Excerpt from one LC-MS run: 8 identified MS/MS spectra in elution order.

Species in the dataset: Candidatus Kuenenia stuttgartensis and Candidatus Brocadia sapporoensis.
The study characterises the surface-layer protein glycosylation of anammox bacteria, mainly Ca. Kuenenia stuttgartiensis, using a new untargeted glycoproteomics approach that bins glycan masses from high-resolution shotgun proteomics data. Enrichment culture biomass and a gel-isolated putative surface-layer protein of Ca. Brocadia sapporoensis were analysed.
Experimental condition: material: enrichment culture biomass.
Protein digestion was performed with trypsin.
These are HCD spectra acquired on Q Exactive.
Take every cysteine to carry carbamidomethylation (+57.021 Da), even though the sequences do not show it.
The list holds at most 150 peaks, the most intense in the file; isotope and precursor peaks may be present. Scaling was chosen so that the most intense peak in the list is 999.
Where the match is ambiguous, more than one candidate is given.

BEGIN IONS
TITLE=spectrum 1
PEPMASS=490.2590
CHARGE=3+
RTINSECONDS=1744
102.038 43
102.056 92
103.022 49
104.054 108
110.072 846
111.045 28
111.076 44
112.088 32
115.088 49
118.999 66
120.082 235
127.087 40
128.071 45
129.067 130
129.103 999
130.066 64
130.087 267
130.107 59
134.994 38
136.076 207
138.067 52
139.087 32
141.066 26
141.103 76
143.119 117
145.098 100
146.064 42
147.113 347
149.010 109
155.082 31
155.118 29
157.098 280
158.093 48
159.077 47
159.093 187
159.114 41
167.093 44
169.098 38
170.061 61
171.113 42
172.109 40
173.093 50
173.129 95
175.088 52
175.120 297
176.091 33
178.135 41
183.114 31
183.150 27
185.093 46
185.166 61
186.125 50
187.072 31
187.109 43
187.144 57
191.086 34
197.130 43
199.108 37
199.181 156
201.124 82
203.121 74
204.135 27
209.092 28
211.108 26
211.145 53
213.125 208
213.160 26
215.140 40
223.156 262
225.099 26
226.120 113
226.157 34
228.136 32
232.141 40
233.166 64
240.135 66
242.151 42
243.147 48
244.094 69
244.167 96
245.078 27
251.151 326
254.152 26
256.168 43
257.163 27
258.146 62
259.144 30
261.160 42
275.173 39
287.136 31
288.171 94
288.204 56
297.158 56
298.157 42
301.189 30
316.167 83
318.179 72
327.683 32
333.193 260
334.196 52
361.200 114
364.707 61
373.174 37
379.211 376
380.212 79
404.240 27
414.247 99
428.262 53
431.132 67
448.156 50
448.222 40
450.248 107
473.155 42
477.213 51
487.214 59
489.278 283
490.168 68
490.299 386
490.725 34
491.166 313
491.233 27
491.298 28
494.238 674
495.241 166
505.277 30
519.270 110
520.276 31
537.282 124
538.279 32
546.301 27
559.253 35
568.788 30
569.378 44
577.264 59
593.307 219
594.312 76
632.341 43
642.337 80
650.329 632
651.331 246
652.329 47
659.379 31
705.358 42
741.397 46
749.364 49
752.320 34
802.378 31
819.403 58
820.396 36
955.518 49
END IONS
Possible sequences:
  HLQASINKEDWK [confident]
Assignments: 147.113: y1 +K; 333.193: y2 +W; 448.222: y3 +D; 577.264: y4 +E; 705.358: y5 +K; 819.403: y6 +N; 251.151: b2 +HL; 379.211: b3 +Q; 450.248: b4 +A; 537.282: b5 +S; 568.788: b10(2+); 129.103: y1-H2O; 130.087: y1-NH3; 316.167: y2-NH3; 559.253: y4-H2O; 802.378: y6-NH3; 361.200: b3-H2O; 519.270: b5-H2O; 223.156: a2; 287.136: internal-QAS; 373.174: internal-KED; 487.214: internal-NKED; 102.056: imm. E; 110.072: imm. H; 159.093: imm. W; 111.076: imm. H M+1; 130.107: y1-H2O M+1; 334.196: y2 M+1; 380.212: b3 M+1; 520.276: b5-H2O M+1

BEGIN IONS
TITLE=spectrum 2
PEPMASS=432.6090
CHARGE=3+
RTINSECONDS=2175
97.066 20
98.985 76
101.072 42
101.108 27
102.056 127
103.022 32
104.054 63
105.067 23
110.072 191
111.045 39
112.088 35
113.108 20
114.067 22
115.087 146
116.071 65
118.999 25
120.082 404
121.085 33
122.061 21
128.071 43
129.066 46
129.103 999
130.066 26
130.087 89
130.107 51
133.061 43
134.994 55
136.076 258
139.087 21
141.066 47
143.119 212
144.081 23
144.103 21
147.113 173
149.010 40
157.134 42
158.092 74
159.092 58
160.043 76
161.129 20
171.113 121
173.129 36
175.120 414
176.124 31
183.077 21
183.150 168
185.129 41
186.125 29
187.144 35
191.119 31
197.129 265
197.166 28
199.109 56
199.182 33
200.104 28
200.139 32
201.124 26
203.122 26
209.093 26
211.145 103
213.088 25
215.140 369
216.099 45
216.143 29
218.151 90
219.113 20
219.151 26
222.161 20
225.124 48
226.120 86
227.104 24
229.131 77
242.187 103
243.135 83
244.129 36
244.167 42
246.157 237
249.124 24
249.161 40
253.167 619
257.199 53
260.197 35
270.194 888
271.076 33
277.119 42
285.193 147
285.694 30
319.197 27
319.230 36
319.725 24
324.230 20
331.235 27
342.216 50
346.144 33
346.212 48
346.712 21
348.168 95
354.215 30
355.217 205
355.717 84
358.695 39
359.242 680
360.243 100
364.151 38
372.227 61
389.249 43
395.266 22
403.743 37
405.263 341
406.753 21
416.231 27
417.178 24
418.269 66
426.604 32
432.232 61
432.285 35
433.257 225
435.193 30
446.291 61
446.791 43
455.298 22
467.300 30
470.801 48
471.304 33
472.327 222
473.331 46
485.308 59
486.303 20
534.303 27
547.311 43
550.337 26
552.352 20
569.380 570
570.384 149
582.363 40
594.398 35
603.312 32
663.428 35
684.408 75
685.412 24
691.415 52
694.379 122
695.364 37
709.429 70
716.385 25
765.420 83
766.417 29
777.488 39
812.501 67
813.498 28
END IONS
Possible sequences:
  ELLKKDPLLAR [confident]
Assignments: 175.120: y1 +R; 246.157: y2 +A; 359.242: y3 +L; 472.327: y4 +L; 569.380: y5 +P; 285.193: y5(2+); 684.408: y6 +D; 812.501: y7 +K; 406.753: y7(2+); 470.801: y8(2+) +K; 243.135: b2 +EL; 158.092: y1-NH3; 229.131: y2-NH3; 342.216: y3-NH3; 455.298: y4-NH3; 552.352: y5-NH3; 225.124: b2-H2O; 594.398: b5-H2O; 709.429: b6-H2O; 355.217: b6-H2O(2+); 403.743: b7-H2O(2+); 102.056: a1; 215.140: a2; 426.604: precursor-H2O(3+); 324.230: internal-PLL; 372.227: internal-KKD; 395.266: internal-PLLA; 485.308: internal-LKKD; 101.108: imm. K; 112.088: imm. R-NH3; 176.124: y1 M+1; 216.143: a2 M+1; 285.694: y5(2+) M+1; 355.717: b6-H2O(2+) M+1; 360.243: y3 M+1; 471.304: y8(2+) M+1; 473.331: y4 M+1; 570.384: y5 M+1; 685.412: y6 M+1; 813.498: y7 M+1

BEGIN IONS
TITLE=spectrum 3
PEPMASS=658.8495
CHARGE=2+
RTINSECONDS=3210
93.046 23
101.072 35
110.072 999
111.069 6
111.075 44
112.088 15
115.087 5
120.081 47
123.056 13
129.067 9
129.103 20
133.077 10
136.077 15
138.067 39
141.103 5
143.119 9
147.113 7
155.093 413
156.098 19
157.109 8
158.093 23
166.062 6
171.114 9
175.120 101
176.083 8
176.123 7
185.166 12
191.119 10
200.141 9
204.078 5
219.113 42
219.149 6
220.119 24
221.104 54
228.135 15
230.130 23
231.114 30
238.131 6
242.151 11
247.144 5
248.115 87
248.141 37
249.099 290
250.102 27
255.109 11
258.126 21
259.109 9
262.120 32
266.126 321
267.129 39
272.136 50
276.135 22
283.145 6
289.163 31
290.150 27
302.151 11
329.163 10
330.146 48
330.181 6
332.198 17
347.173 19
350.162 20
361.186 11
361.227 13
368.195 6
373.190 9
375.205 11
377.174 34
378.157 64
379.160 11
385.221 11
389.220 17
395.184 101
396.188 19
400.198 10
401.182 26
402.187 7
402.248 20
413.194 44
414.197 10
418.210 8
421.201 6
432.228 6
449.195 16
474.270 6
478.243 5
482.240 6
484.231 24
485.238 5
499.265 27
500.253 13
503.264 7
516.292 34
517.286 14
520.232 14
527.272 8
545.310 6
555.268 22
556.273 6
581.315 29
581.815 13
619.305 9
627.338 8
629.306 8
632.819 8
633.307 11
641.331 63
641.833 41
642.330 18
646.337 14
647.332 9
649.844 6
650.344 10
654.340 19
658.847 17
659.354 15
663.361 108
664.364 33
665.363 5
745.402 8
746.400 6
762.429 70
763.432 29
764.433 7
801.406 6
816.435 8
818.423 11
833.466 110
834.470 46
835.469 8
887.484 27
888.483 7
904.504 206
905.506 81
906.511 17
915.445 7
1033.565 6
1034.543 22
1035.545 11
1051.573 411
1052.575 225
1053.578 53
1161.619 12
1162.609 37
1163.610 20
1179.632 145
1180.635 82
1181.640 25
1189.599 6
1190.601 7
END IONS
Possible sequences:
  HQFAAVFNINR [confident]
Assignments: 175.120: y1 +R; 289.163: y2 +N; 402.248: y3 +I; 516.292: y4 +N; 663.361: y5 +F; 762.429: y6 +V; 833.466: y7 +A; 904.504: y8 +A; 1051.573: y9 +F; 1179.632: y10 +Q; 266.126: b2 +HQ; 413.194: b3 +F; 484.231: b4 +A; 555.268: b5 +A; 654.340: b6 +V; 801.406: b7 +F; 915.445: b8 +N; 157.109: y1-H2O; 158.093: y1-NH3; 272.136: y2-NH3; 385.221: y3-NH3; 499.265: y4-NH3; 646.337: y5-NH3; 745.402: y6-NH3; 816.435: y7-NH3; 887.484: y8-NH3; 1034.543: y9-NH3; 1162.609: y10-NH3; 248.115: b2-H2O; 249.099: b2-NH3; 395.184: b3-H2O; 238.131: a2; 527.272: a5; 649.844: precursor-H2O(2+); 658.847: precursor(2+); 143.119: internal-AV-CO; 171.114: internal-AV; 191.119: internal-FA-CO; 200.141: internal-NI-CO; 219.113: internal-FA; 219.149: internal-VF-CO; 228.135: internal-NI; 242.151: internal-AAV; 247.144: internal-VF; 248.141: internal-QF-CO; 262.120: internal-FN; 276.135: internal-QF; 290.150: internal-FAA; 347.173: internal-QFA; 361.186: internal-VFN; 375.205: internal-FNI; 389.220: internal-FAAV; 418.210: internal-QFAA; 432.228: internal-AVFN; 474.270: internal-VFNI; 101.072: imm. Q; 110.072: imm. H; 112.088: imm. R-NH3; 120.081: imm. F; 111.075: imm. H M+1; 176.123: y1 M+1; 250.102: b2-NH3 M+1; 267.129: b2 M+1; 396.188: b3-H2O M+1; 414.197: b3 M+1; 485.238: b4 M+1; 556.273: b5 M+1; 659.354: precursor(2+) M+1; 664.364: y5 M+1; 665.363: y5 M+2; 746.400: y6-NH3 M+1; 763.432: y6 M+1; 764.433: y6 M+2; 834.470: y7 M+1; 835.469: y7 M+2; 888.483: y8-NH3 M+1; 905.506: y8 M+1; 906.511: y8 M+2; 1035.545: y9-NH3 M+1; 1052.575: y9 M+1; 1053.578: y9 M+2; 1163.610: y10-NH3 M+1; 1180.635: y10 M+1; 1181.640: y10 M+2

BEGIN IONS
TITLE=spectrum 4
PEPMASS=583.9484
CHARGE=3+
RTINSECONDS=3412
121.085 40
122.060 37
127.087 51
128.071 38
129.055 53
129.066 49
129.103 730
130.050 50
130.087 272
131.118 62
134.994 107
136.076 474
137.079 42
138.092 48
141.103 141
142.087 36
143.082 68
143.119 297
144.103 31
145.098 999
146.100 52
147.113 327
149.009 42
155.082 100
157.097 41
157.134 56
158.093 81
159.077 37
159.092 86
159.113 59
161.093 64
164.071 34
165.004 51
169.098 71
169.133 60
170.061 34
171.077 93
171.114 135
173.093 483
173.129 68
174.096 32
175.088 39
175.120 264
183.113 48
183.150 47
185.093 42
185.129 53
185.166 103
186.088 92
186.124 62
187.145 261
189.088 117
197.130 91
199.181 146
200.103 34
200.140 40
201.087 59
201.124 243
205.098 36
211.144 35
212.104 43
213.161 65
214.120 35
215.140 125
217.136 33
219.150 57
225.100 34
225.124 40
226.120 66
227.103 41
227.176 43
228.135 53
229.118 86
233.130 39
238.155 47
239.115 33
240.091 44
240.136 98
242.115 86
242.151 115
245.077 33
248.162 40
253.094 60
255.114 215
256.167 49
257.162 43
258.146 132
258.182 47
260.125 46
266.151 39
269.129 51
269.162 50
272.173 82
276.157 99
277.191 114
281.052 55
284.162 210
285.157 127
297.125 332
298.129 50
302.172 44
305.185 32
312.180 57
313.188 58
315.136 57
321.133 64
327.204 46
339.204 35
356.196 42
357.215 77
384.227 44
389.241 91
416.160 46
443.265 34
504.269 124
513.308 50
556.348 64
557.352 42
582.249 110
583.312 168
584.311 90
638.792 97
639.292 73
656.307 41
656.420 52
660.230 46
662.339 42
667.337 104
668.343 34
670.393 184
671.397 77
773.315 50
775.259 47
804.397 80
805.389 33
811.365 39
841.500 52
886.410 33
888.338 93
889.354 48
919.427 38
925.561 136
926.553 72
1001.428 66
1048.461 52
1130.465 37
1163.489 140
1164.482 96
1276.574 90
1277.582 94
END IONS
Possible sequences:
  TASTILDEDHYDLEK [confident]
Assignments: 147.113: y1 +K; 276.157: y2 +E; 389.241: y3 +L; 504.269: y4 +D; 667.337: y5 +Y; 804.397: y6 +H; 919.427: y7 +D; 1048.461: y8 +E; 1163.489: y9 +D; 582.249: y9(2+); 1276.574: y10 +L; 638.792: y10(2+); 173.093: b2 +TA; 260.125: b3 +S; 129.103: y1-H2O; 130.087: y1-NH3; 258.146: y2-H2O; 155.082: b2-H2O; 242.115: b3-H2O; 145.098: a2; 284.162: internal-STI-H2O; 302.172: internal-STI; 416.160: internal-DHY; 136.076: imm. Y; 137.079: imm. Y M+1; 146.100: a2 M+1; 174.096: b2 M+1; 639.292: y10(2+) M+1; 668.343: y5 M+1; 1164.482: y9 M+1; 1277.582: y10 M+1

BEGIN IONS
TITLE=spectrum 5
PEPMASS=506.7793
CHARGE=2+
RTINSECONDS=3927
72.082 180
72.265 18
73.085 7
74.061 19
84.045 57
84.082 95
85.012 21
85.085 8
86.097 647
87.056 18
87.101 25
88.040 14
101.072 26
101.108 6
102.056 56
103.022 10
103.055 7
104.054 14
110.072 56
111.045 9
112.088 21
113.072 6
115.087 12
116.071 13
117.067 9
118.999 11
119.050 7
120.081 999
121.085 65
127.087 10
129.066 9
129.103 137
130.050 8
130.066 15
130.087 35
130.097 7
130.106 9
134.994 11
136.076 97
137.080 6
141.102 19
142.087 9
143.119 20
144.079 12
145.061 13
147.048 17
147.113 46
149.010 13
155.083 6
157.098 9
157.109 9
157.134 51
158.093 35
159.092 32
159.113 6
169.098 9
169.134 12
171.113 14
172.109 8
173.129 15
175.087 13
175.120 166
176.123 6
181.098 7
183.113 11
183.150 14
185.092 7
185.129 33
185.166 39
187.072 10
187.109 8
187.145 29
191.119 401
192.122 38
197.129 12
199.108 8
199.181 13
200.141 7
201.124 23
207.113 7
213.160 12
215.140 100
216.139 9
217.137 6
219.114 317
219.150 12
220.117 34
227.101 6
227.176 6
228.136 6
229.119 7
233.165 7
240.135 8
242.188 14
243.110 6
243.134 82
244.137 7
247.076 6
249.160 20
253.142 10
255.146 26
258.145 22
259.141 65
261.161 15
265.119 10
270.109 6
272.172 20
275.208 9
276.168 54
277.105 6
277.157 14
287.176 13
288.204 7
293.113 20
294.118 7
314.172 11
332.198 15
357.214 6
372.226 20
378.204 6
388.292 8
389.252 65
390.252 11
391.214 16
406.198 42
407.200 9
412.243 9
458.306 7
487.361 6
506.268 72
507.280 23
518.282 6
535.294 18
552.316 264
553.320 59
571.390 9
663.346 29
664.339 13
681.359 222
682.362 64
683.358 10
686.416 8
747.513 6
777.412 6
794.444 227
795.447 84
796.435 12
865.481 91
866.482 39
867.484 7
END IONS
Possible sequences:
  FALEYITR [confident]
Assignments: 175.120: y1 +R; 276.168: y2 +T; 389.252: y3 +I; 552.316: y4 +Y; 681.359: y5 +E; 794.444: y6 +L; 865.481: y7 +A; 219.114: b2 +FA; 332.198: b3 +L; 157.109: y1-H2O; 158.093: y1-NH3; 259.141: y2-NH3; 372.226: y3-NH3; 535.294: y4-NH3; 663.346: y5-H2O; 664.339: y5-NH3; 777.412: y6-NH3; 191.119: a2; 157.134: internal-AL-CO; 185.129: internal-AL; 187.145: internal-IT-CO; 197.129: internal-IT-H2O; 215.140: internal-IT; 243.134: internal-LE; 249.160: internal-YI-CO; 265.119: internal-EY-CO; 277.157: internal-YI; 293.113: internal-EY; 314.172: internal-ALE; 378.204: internal-YIT; 406.198: internal-LEY; 74.061: imm. T; 84.045: imm. E-H2O; 86.097: imm. L/I; 102.056: imm. E; 112.088: imm. R-NH3; 120.081: imm. F; 136.076: imm. Y; 87.101: imm. L/I M+1; 121.085: imm. F M+1; 137.080: imm. Y M+1; 176.123: y1 M+1; 192.122: a2 M+1; 220.117: b2 M+1; 244.137: internal-LE M+1; 294.118: internal-EY M+1; 390.252: y3 M+1; 407.200: internal-LEY M+1; 553.320: y4 M+1; 682.362: y5 M+1; 795.447: y6 M+1; 866.482: y7 M+1; 867.484: y7 M+2

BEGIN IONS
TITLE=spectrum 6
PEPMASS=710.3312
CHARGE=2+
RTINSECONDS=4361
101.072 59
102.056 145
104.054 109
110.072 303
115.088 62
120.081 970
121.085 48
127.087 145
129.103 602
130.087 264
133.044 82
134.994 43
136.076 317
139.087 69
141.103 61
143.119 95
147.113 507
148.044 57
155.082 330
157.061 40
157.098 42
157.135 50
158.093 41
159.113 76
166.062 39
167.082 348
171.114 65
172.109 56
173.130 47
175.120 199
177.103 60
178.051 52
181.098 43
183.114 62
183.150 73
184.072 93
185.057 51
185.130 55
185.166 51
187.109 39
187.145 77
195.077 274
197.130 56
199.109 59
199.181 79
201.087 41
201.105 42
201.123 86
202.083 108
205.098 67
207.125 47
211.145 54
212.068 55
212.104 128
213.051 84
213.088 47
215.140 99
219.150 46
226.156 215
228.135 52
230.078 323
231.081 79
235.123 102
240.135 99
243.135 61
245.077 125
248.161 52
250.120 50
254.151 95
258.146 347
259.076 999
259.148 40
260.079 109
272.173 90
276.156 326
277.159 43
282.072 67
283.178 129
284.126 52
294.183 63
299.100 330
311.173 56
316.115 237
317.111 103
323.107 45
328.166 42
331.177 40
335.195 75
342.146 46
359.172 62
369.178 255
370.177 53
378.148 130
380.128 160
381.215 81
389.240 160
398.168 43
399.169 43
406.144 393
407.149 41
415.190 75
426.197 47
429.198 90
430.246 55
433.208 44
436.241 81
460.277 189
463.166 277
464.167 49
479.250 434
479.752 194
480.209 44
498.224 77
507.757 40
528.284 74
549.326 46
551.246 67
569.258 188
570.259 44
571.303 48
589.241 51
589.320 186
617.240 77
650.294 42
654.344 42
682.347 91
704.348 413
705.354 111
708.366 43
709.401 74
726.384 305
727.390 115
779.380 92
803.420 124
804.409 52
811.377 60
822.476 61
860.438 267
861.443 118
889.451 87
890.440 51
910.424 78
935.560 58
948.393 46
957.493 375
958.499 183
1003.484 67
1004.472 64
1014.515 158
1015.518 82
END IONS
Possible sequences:
  [Gln->pyro-Glu]-QM[Oxidation]FGPGVDEAIEK [confident]
Assignments: 147.113: y1 +K; 276.156: y2 +E; 389.240: y3 +I; 460.277: y4 +A; 589.320: y5 +E; 704.348: y6 +D; 803.420: y7 +V; 860.438: y8 +G; 957.493: y9 +P; 479.250: y9(2+); 1014.515: y10 +G; 507.757: y10(2+); 259.076: b2 +[Gln->pyro-Glu]-QM[Oxidation]; 406.144: b3 +F; 463.166: b4 +G; 617.240: b6 +PG; 129.103: y1-H2O; 130.087: y1-NH3; 258.146: y2-H2O; 195.077: b2-CH4SO; 342.146: b3-CH4SO; 399.169: b4-CH4SO; 378.148: a3; 589.241: a6; 127.087: internal-GP-CO; 155.082: internal-GP; 157.098: internal-GV; 157.135: internal-AI-CO; 177.103: internal-FG-CO; 185.130: internal-AI; 201.087: internal-EA; 205.098: internal-FG; 212.104: internal-GPG; 215.140: internal-IE-CO; 243.135: internal-IE; 245.077: internal-DE; 254.151: internal-PGV; 311.173: internal-GPGV; 316.115: internal-DEA; 359.172: internal-FGPG; 369.178: internal-PGVD; 429.198: internal-DEAI; 498.224: internal-PGVDE; 569.258: internal-PGVDEA; 101.072: imm. Q; 102.056: imm. E; 104.054: imm. M; 120.081: imm. F; 121.085: imm. F M+1; 259.148: y2-H2O M+1; 260.079: b2 M+1; 277.159: y2 M+1; 407.149: b3 M+1; 464.167: b4 M+1; 479.752: y9(2+) M+1; 570.259: internal-PGVDEA M+1; 705.354: y6 M+1; 861.443: y8 M+1; 958.499: y9 M+1; 1015.518: y10 M+1

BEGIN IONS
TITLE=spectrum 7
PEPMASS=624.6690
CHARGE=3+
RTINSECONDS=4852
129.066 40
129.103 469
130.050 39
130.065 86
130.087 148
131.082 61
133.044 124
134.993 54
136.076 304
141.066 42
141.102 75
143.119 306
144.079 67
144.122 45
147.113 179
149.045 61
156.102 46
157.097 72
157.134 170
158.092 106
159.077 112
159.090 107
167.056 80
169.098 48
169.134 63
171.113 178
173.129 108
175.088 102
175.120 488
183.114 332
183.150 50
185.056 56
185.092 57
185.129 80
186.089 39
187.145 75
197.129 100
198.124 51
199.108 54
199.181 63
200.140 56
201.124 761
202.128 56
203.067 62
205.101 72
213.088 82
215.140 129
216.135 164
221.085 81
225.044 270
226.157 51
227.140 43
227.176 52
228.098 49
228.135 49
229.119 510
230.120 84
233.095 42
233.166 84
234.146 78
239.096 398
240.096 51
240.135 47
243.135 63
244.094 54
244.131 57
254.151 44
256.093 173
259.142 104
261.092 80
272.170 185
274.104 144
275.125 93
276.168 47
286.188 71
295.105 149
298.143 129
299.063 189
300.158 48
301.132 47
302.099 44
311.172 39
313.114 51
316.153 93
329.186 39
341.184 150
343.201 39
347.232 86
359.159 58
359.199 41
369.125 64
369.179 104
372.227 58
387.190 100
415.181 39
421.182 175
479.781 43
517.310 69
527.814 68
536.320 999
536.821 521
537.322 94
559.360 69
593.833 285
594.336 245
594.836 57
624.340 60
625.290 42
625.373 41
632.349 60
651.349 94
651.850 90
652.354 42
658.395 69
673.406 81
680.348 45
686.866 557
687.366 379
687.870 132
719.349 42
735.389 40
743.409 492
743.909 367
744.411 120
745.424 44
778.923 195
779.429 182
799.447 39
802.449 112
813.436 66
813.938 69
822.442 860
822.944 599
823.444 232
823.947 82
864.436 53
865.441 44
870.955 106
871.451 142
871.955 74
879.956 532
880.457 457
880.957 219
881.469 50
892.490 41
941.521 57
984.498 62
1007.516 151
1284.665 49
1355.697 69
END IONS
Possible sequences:
  IDSALADDLRENGLLTR [confident]
Assignments: 175.120: y1 +R; 276.168: y2 +T; 559.360: y5 +GLL; 673.406: y6 +N; 802.449: y7 +E; 479.781: y8(2+) +R; 536.320: y9(2+) +L; 593.833: y10(2+) +D; 651.349: y11(2+) +D; 686.866: y12(2+) +A; 743.409: y13(2+) +L; 778.923: y14(2+) +A; 822.442: y15(2+) +S; 879.956: y16(2+) +D; 229.119: b2 +ID; 316.153: b3 +S; 387.190: b4 +A; 158.092: y1-NH3; 259.142: y2-NH3; 372.227: y3-NH3; 941.521: y8-NH3; 1284.665: y11-NH3; 1355.697: y12-NH3; 813.436: y15-H2O(2+); 870.955: y16-H2O(2+); 871.451: y16-NH3(2+); 298.143: b3-H2O; 369.179: b4-H2O; 201.124: a2; 131.082: internal-SA-CO; 141.066: internal-SA-H2O; 143.119: internal-GL-CO; 157.134: internal-AL-CO; 159.077: internal-SA; 171.113: internal-GL; 185.056: internal-DS-H2O; 185.129: internal-AL; 187.145: internal-LT-CO; 197.129: internal-LT-H2O; 199.181: internal-LL-CO; 203.067: internal-DS; 215.140: internal-LT; 227.176: internal-LL; 244.094: internal-EN; 256.093: internal-DSA-H2O; 274.104: internal-DSA; 300.158: internal-LAD; 302.099: internal-ADD; 343.201: internal-SALA; 144.122: internal-GL-CO M+1; 202.128: a2 M+1; 230.120: b2 M+1; 536.821: y9(2+) M+1; 537.322: y9(2+) M+2; 594.336: y10(2+) M+1; 594.836: y10(2+) M+2; 651.850: y11(2+) M+1; 652.354: y11(2+) M+2; 687.366: y12(2+) M+1; 687.870: y12(2+) M+2; 743.909: y13(2+) M+1; 744.411: y13(2+) M+2; 779.429: y14(2+) M+1; 813.938: y15-H2O(2+) M+1; 822.944: y15(2+) M+1; 823.444: y15(2+) M+2; 823.947: y15(2+) M+3; 871.955: y16-NH3(2+) M+1; 880.457: y16(2+) M+1; 880.957: y16(2+) M+2

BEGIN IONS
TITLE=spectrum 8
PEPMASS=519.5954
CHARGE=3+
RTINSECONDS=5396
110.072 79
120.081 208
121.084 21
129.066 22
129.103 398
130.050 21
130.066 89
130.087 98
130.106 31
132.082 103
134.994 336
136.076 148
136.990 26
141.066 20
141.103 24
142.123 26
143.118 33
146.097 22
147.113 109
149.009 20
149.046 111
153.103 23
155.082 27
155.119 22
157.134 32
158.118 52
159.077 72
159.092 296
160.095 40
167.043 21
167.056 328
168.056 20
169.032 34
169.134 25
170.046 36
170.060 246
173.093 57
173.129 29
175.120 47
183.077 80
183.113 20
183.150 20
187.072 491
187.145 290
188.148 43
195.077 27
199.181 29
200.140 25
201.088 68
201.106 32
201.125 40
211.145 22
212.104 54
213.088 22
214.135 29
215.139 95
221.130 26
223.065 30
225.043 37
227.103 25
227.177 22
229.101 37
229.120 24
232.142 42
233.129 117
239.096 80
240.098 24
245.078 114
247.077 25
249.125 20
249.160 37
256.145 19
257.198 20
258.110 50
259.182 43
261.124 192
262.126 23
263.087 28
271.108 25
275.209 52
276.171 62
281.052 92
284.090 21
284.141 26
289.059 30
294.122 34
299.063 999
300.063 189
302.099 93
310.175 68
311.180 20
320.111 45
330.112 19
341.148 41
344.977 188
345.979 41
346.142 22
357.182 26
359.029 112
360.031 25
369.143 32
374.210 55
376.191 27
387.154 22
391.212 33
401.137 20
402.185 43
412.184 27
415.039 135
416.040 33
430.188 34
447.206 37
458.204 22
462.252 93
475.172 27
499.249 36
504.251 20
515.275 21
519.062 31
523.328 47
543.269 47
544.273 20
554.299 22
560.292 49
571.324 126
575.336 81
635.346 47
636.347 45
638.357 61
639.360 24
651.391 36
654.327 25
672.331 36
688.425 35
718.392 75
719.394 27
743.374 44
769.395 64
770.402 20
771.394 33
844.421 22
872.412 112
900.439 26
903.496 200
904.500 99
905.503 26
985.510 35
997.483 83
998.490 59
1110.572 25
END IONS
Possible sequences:
  WPYLPMMDTFKK [confident]
Assignments: 147.113: y1 +K; 275.209: y2 +K; 523.328: y4 +TF; 638.357: y5 +D; 769.395: y6 +M; 900.439: y7 +M; 997.483: y8 +P; 499.249: y8(2+); 1110.572: y9 +L; 284.141: b2 +WP; 447.206: b3 +Y; 560.292: b4 +L; 129.103: y1-H2O; 130.087: y1-NH3; 257.198: y2-H2O; 376.191: y6-H2O(2+); 256.145: a2; 120.081: imm. F; 136.076: imm. Y; 159.092: imm. W; 121.084: imm. F M+1; 160.095: imm. W M+1; 639.360: y5 M+1; 770.402: y6 M+1; 998.490: y8 M+1